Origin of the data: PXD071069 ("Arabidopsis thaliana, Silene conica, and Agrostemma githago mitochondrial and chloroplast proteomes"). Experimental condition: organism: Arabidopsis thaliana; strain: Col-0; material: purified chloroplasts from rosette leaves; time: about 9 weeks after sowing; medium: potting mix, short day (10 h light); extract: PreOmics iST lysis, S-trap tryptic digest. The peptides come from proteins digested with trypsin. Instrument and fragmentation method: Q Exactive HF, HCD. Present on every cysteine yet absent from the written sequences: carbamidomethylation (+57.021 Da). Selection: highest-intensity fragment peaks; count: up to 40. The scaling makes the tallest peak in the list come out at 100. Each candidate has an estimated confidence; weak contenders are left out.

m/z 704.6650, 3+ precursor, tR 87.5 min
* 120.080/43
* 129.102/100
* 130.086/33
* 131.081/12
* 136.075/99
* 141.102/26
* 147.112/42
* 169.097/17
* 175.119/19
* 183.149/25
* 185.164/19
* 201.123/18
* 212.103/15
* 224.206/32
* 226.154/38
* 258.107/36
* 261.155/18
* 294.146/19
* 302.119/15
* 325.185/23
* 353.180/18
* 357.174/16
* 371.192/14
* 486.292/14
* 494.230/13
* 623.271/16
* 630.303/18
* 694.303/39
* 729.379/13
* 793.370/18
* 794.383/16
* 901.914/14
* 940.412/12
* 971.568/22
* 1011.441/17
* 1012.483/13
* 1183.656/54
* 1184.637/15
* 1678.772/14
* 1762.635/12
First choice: EGAIVSASDISAAM(+15.99)VAEAEM(+15.99)K, near certain
Modified residues: oxidation on M14 and oxidation on M20
Monoisotopic mass: 2110.9762 Da
Mass error: -1.5 ppm
Neutral mass: 2110.973 Da
Fragment matches: {"y1-H2O": 129.102, "y1-NH3": 130.086, "y1": 147.112, "y3^2": 212.103, "b3": 258.107, "y2": 294.146, "b4-H2O": 353.180, "b4": 371.192, "y4": 494.230, "y5": 623.271, "y6-CH4SO": 630.303, "y6": 694.303, "y7-CH4SO": 729.379, "y7": 793.370, "y8": 940.412, "y9": 1011.441, "b11-H2O": 1012.483}